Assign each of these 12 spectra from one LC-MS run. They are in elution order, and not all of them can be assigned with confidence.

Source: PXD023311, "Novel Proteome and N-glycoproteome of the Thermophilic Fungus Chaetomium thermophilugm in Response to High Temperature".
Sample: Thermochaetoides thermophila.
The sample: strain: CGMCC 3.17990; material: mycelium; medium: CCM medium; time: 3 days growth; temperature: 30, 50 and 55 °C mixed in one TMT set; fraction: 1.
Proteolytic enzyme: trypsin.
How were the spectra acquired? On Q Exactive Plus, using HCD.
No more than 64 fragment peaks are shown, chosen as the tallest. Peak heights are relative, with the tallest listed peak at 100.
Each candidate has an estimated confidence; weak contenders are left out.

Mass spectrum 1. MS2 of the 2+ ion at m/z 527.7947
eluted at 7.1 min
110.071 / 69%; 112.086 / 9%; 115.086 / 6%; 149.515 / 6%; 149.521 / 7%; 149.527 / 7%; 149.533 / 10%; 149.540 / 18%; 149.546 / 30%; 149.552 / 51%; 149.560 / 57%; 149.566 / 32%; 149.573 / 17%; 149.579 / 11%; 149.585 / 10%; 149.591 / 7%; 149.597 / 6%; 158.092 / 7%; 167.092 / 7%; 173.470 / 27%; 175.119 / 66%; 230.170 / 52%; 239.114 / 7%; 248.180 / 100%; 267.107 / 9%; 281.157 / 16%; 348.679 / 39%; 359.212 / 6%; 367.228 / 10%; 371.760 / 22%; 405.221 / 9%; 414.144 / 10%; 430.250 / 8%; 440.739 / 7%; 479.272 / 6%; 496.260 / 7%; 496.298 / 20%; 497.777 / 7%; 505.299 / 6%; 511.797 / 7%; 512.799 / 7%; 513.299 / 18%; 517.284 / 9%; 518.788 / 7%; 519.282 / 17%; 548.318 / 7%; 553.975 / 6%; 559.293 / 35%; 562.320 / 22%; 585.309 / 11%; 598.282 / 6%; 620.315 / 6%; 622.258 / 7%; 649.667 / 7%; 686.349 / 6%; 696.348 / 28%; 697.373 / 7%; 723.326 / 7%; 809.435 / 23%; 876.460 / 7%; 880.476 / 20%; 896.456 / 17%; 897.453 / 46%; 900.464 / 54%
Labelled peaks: 110.071 is imm(H), 112.086 is imm(R-NH3), 158.092 is y1-NH3, 175.119 is y1, 230.170 is tag ion, 348.679 is b4 2+, 359.212 is b1, 405.221 is b5 2+, 430.250 is b2, 440.739 is b6 2+, 479.272 is y4-NH3, 496.298 is y4, 518.788 is parent-H2O 2+, 519.282 is parent-NH3 2+, 559.293 is b3, 696.348 is b4, 809.435 is b5, 880.476 is b6
Likeliest peptide: [TMT6plex]-EAEHLAR (prob. 45%)

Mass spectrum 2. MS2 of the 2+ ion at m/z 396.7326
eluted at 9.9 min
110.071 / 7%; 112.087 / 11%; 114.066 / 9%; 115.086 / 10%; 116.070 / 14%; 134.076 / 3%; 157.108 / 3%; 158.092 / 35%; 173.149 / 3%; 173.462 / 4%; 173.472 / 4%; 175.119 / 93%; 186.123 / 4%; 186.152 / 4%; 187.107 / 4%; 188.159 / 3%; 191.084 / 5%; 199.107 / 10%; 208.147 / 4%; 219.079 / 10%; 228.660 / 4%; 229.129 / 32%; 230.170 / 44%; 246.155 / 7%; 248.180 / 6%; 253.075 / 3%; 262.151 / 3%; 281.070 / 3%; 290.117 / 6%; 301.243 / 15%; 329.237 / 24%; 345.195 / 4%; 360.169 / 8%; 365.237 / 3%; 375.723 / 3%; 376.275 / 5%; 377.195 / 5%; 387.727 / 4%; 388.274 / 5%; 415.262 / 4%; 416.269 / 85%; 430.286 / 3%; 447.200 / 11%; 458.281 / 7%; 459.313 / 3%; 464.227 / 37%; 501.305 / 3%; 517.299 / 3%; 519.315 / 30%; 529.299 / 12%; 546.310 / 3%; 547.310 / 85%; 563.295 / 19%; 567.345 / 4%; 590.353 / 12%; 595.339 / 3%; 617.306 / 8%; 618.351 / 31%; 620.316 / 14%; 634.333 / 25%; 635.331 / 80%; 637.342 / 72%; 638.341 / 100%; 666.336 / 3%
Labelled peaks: -
Likeliest peptide: no confident match

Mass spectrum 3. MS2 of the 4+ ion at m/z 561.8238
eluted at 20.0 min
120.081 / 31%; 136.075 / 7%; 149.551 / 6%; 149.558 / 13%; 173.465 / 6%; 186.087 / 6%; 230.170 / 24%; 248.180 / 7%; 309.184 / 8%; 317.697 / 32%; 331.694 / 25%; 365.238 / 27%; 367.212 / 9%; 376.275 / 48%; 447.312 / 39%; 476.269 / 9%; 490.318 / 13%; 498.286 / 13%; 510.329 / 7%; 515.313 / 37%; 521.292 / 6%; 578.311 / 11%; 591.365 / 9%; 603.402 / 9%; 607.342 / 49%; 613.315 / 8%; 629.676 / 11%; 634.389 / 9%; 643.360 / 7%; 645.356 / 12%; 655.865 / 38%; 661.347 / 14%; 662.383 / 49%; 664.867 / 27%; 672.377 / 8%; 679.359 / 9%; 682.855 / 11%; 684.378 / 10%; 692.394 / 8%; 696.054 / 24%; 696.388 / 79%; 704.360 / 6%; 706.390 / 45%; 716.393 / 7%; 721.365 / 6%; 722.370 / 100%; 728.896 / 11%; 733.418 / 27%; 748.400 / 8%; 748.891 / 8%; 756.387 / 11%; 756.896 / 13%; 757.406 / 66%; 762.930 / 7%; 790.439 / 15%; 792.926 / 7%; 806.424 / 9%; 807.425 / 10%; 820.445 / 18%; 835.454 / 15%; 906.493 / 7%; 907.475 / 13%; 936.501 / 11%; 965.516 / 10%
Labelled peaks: 120.081 is imm(F), 136.075 is imm(Y), 230.170 is tag ion, 376.275 is y1, 476.269 is y9 3+, 490.318 is y2, 510.329 is y6 2+, 603.402 is y3, 613.315 is b6 2+, 682.855 is b7-NH3 2+, 756.387 is b8-NH3 2+
Likeliest peptide: [TMT6plex]-AC[Carbamidomethyl]K[TMT6plex]EYDRFLINK[TMT6plex] (prob. 70%)

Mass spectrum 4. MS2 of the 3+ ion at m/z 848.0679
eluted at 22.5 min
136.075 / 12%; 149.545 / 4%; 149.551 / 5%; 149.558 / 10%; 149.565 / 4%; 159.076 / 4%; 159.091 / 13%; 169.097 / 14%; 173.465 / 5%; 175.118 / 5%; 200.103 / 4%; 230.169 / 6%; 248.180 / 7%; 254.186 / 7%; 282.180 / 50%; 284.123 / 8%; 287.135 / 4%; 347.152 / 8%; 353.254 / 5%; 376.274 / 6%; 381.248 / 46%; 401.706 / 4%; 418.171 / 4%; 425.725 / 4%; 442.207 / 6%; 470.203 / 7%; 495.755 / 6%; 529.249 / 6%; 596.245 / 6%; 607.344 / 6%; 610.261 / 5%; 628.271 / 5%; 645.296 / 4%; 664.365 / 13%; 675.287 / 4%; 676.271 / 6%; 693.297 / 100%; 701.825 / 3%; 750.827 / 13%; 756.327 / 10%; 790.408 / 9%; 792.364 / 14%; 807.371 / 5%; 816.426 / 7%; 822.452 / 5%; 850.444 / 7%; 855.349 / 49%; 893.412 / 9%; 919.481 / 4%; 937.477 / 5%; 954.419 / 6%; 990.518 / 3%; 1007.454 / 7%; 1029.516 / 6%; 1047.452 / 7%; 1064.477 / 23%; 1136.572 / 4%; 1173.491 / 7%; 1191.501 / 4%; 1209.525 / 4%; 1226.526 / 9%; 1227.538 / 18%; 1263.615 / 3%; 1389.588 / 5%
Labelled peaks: -
Likeliest peptide: none found

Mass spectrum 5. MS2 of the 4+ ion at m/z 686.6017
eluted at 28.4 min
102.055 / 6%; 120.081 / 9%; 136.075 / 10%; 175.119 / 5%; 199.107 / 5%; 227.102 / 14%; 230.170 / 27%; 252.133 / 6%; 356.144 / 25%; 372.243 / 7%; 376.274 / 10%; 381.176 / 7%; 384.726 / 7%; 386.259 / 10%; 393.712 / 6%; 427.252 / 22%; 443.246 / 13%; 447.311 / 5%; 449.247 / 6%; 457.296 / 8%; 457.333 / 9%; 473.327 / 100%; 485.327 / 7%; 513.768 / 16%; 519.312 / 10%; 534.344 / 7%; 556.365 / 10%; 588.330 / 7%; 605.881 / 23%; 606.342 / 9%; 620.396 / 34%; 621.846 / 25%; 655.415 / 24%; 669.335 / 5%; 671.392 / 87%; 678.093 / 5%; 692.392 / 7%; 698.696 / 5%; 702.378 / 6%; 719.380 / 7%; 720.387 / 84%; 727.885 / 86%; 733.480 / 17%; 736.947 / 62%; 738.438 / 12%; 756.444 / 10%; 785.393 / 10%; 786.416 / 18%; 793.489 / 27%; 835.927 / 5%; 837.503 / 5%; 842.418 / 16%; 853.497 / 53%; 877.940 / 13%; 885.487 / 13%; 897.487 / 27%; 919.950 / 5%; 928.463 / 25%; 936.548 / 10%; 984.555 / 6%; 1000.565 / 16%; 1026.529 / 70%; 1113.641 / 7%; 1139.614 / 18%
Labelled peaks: -
Likeliest peptide: not identified

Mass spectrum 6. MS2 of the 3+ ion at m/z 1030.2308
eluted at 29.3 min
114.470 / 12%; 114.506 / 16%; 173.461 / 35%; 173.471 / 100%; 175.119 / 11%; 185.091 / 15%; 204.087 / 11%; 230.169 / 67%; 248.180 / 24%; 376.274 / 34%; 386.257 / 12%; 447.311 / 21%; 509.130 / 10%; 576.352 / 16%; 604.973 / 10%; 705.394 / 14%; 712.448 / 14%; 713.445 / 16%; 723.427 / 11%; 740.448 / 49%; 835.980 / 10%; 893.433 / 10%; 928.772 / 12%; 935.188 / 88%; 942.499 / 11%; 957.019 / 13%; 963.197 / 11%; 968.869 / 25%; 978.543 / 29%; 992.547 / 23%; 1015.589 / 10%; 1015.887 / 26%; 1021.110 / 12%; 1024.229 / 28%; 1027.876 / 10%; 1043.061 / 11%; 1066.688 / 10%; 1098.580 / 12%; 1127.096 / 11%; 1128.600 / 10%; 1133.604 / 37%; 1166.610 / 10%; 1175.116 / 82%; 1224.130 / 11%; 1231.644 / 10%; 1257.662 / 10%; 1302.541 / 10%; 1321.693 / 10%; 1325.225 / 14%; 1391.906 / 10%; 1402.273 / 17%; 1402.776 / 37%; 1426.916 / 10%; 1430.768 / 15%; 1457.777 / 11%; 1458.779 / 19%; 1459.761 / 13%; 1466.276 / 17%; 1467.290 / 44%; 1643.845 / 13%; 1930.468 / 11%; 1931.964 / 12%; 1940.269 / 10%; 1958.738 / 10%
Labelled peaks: 185.091 is b2, 230.169 is tag ion, 376.274 is y1, 447.311 is y2, 576.352 is y3, 705.394 is y4, 712.448 is a5, 723.427 is b12 2+, 740.448 is b5, 835.980 is b15 2+, 935.188 is y22 3+, 957.019 is y15 2+, 968.869 is y23 3+, 978.543 is b18 2+, 992.547 is y24 3+, 1024.229 is parent-H2O 3+, 1043.061 is b19 2+, 1127.096 is b20-H2O 2+, 1133.604 is y7, 1166.610 is y20-NH3 2+, 1175.116 is y20 2+, 1321.693 is b23 2+, 1402.273 is y22 2+, 1402.776 is y22 2+ 13C, 1643.845 is y13
Likeliest peptide: [Acetyl]-AATPK[TMT6plex]PGPANLRPGAGLDEWLEEAK[TMT6plex] (prob. 99%)

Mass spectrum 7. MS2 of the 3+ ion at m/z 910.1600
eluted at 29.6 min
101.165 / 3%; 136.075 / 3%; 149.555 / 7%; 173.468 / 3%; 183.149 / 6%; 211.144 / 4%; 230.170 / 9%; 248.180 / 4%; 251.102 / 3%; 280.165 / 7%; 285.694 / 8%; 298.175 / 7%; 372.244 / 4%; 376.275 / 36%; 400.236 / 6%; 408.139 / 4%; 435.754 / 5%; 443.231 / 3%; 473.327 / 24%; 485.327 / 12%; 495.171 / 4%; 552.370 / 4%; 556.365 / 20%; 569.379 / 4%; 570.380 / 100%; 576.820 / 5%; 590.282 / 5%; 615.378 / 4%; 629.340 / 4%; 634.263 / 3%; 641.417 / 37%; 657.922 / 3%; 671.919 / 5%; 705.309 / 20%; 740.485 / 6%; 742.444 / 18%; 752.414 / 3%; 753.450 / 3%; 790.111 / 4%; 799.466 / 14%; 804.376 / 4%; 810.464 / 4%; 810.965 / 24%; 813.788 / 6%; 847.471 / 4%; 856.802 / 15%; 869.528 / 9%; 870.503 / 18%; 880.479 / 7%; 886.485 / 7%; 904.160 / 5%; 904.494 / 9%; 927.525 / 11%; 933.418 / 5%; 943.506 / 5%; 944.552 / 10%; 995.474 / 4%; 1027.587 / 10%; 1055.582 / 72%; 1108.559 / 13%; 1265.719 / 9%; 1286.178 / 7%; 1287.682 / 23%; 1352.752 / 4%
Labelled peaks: -
Likeliest peptide: none found

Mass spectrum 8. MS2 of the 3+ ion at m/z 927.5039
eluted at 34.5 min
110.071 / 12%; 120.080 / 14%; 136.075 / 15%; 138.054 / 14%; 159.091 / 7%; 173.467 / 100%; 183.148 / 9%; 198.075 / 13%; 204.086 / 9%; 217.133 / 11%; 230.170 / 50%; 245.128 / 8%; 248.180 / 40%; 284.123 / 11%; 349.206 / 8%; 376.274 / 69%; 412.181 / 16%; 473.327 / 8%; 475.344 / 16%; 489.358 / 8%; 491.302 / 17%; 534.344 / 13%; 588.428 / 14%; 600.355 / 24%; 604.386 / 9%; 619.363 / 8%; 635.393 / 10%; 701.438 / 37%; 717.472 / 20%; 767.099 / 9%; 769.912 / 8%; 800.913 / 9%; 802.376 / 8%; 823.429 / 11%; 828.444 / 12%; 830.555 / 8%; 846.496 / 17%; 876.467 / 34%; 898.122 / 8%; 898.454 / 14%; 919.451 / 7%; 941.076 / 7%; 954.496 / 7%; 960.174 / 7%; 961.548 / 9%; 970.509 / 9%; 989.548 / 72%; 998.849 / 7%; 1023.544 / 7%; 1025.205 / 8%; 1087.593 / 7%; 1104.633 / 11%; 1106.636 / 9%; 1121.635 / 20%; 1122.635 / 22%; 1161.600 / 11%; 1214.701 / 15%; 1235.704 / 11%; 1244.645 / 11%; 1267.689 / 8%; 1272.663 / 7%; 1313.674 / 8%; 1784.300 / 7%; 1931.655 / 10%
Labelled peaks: 120.080 is imm(F), 136.075 is imm(Y), 230.170 is tag ion, 284.123 is int PGE, 376.274 is y1, 412.181 is int PGEQ, 475.344 is y2, 588.428 is y3, 619.363 is b3, 717.472 is y4, 830.555 is y5, 876.467 is b5, 989.548 is b6, 1087.593 is y7-NH3, 1104.633 is y7, 1267.689 is y8, 1272.663 is b9
Likeliest peptide: [TMT6plex]-FIEQELPGEQLYNC[Carbamidomethyl]LELVK[TMT6plex] (prob. 99%)

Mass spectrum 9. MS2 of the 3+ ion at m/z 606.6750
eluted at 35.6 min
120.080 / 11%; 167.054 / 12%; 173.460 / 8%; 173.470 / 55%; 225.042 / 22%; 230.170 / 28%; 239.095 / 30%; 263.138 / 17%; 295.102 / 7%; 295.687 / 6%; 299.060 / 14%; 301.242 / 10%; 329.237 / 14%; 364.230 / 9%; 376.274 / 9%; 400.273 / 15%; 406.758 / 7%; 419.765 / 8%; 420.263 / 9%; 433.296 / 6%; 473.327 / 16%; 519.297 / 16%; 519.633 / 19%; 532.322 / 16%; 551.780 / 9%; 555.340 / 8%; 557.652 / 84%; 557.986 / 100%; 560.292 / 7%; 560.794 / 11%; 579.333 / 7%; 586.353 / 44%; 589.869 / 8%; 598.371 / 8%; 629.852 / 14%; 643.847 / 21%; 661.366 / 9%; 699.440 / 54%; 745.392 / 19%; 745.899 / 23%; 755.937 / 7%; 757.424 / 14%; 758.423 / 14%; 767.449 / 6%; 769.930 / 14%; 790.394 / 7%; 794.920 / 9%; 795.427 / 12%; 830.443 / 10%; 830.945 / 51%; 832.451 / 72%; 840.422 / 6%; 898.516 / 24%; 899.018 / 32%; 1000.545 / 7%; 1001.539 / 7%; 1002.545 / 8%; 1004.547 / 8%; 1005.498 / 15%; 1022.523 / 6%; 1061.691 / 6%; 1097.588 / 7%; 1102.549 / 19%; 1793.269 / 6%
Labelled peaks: -
Likeliest peptide: unassigned

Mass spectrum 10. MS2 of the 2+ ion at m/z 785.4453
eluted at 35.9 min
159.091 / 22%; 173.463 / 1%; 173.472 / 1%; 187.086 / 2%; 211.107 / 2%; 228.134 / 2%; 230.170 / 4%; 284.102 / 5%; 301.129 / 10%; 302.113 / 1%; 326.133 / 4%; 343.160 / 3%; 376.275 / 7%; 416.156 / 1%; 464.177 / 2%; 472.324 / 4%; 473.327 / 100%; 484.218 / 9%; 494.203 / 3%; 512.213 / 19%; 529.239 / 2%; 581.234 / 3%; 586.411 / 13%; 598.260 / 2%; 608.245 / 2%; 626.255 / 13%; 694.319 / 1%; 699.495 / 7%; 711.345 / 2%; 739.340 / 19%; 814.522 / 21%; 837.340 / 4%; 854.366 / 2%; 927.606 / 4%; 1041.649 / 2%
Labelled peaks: -
Likeliest peptide: unidentified

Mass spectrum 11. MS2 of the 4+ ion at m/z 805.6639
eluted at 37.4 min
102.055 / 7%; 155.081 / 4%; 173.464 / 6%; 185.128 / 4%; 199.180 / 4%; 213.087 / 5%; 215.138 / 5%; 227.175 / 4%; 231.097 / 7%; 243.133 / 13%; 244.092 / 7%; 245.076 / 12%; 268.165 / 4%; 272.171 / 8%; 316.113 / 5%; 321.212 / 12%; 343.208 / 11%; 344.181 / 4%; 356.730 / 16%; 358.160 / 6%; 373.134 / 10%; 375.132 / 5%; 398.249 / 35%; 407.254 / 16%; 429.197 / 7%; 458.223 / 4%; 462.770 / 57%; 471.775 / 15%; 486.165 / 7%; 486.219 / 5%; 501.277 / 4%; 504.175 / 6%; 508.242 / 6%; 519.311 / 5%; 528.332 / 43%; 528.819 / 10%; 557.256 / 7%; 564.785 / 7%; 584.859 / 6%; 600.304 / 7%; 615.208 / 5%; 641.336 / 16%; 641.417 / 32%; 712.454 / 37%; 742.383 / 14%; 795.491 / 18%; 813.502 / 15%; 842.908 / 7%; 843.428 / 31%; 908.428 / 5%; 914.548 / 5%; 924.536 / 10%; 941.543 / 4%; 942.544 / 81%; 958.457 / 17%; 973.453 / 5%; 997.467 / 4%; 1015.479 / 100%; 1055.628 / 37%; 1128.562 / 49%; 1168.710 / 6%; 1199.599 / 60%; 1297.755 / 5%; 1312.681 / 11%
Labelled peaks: -
Likeliest peptide: unassigned

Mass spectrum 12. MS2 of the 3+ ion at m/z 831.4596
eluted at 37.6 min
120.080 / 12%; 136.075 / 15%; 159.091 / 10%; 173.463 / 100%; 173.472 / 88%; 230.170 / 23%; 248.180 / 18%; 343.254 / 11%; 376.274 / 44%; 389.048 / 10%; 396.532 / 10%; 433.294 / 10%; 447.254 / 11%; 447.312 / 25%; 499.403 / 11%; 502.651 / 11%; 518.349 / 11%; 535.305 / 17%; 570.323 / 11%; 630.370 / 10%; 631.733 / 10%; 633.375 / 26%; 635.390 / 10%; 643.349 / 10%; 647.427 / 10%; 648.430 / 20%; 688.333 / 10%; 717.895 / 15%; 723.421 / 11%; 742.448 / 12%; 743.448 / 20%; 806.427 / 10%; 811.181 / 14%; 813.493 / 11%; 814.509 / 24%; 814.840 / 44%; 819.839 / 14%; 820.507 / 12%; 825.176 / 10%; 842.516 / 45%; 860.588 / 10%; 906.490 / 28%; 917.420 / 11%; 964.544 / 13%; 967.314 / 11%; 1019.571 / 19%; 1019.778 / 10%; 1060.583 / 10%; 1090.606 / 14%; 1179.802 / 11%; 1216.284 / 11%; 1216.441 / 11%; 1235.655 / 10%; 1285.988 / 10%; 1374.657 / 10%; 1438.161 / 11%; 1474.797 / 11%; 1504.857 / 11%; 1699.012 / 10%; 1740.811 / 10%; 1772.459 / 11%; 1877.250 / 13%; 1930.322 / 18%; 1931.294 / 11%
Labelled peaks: 230.170 is tag ion, 376.274 is y1, 447.312 is y2, 518.349 is y3, 630.370 is b4, 633.375 is y4, 743.448 is b5, 842.516 is b6, 906.490 is y6, 1019.571 is y7, 1090.606 is y8
Likeliest peptide: [TMT6plex]-ADITLVSTGSEVAIC[Carbamidomethyl]IDAAK[TMT6plex] (prob. 99%)